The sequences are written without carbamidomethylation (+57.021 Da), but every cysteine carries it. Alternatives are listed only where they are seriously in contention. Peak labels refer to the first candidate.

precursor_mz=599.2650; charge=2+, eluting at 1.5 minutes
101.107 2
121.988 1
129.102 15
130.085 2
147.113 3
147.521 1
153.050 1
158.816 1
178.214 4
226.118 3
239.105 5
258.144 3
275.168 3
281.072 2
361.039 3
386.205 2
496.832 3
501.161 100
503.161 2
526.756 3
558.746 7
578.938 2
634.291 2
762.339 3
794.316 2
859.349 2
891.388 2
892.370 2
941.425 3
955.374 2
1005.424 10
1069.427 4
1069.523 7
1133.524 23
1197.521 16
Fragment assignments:
y1 +K	147.113
y2 +Q	275.168
y8	1069.427
b6	794.316
y1-H2O	129.102
y1-NH3	130.085
y2-NH3	258.144
y3-H2O	386.205
y6-CH4SO	762.339
y7-CH4SO	891.388
y8-CH4SO	1005.424
b2-NH3	226.118
a1	101.107
precursor	1197.521
Sequence: KNEQM(+15.99)M(+15.99)EQK (90%)
Modified residues: oxidation on M5 and oxidation on M6
Precursor mass error: -0.9 ppm
Bonds covered: 4 of 8

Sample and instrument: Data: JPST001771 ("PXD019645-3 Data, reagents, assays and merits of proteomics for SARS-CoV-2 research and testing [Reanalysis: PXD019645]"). Sample conditions: material: cells. The proteins underwent trypsin digestion. Instrument used: Orbitrap Fusion Lumos.